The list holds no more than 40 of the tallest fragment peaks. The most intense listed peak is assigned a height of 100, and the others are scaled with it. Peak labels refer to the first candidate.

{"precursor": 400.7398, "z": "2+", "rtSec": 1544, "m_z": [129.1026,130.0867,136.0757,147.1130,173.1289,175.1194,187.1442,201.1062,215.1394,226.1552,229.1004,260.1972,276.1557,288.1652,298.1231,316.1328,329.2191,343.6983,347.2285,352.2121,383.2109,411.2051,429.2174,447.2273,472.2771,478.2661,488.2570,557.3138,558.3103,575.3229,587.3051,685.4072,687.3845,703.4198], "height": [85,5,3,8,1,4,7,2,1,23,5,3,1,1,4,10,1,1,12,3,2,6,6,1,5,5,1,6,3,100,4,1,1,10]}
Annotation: 575.3229 y5, 129.1026 y1-H2O, 226.1552 b2, 347.2285 y3, 316.1328 int. PMS, 703.4198 y6, 147.1130 y1, 429.2174 int. PMSL, 557.3138 y5-H2O, 478.2661 y4, 229.1004 int. PM, 130.0867 y1-NH3, 298.1231 int. PMS-H2O, 260.1972 y2, 352.2121 y6++, 201.1062 int. PM-CO, 288.1652 y5++, 343.6983 y6-NH3++, 685.4072 y6-H2O, 329.2191 y3-H2O
Putative IDs:
1. PKPMSLK (99%)
Chemical formula: C36H65N9O9S
Precursor error: +3.1 ppm
Explained intensity: 88%
From protein: T-complex protein 10A homolog 1 (TCP10L, Q8TDR4)
Observed mass: 799.465 Da
Order not shown by the fragments: none

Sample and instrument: The material is from Homo sapiens. Tandem mass spectra were obtained by HCD.